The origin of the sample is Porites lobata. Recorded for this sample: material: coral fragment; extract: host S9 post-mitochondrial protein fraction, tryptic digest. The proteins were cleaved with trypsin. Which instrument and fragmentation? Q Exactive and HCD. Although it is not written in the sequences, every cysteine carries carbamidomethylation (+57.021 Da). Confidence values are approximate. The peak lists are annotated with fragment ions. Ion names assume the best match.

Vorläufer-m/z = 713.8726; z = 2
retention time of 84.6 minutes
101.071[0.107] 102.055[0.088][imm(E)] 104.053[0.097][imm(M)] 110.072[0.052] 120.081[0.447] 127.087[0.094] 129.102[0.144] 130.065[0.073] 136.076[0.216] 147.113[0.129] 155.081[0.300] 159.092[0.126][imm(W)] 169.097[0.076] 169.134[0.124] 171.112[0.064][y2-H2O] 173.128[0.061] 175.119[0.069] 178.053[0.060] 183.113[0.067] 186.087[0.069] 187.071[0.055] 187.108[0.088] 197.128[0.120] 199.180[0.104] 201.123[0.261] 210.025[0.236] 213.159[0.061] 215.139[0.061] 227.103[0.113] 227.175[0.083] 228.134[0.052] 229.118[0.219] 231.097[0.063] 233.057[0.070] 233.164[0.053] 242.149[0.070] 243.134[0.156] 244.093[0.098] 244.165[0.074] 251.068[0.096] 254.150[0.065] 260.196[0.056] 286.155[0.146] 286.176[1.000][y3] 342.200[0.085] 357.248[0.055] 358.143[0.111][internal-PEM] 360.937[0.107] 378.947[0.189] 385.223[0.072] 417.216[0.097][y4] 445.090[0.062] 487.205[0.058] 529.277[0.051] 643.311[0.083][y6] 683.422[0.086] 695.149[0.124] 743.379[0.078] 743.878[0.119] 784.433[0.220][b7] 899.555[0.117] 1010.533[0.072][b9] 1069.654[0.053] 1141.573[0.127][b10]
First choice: KVEGWALPEMPGL
Confidence: about even, 50%
Could also be: -
Precursor neutral mass: 1425.731 Da